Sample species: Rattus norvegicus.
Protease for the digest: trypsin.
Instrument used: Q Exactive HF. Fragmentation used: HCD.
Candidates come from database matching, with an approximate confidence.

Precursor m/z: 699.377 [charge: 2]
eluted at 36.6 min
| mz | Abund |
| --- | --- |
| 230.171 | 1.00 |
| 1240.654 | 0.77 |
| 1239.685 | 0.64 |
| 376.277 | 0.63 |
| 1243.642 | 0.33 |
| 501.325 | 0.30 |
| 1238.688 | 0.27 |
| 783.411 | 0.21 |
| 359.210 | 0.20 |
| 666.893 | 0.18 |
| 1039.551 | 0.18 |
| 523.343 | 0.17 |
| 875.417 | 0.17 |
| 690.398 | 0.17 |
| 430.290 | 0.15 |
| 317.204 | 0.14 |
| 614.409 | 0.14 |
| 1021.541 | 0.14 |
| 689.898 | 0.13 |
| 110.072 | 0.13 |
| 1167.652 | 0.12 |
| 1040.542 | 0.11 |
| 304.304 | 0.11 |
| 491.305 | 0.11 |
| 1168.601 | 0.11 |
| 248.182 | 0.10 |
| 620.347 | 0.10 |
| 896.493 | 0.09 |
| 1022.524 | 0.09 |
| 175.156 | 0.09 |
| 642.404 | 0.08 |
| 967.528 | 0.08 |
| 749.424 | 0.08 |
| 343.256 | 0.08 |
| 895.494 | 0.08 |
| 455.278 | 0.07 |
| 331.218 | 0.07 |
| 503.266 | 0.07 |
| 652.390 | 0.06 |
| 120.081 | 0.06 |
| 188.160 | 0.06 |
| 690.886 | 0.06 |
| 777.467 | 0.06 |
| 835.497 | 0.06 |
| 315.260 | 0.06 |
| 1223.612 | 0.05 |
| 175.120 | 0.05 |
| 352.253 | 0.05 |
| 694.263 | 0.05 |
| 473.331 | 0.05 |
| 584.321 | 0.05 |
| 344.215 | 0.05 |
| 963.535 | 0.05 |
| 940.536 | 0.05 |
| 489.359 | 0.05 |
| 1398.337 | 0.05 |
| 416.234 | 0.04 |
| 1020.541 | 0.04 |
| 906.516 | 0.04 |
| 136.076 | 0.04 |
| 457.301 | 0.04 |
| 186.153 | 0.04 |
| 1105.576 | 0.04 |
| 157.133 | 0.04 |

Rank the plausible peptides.
1. [TMT6plex]-EGSGWEFK[TMT6plex] | 98%

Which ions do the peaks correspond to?
120.081: imm. F, 230.171: whole tag, 331.218: a1, 359.210: b1, 376.277: y1, 416.234: b2, 503.266: b3, 523.343: y2, 652.390: y3, 875.417: b6, 895.494: y5, 1021.541: y7-H2O, 1022.524: y7-NH3, 1039.551: y7

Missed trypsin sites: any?
No, none.

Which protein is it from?
Thiamine-triphosphatase (Thtpa, Q8CGV7), residues 58 to 65.

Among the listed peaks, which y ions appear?
y1, y2, y3, y5 and y7.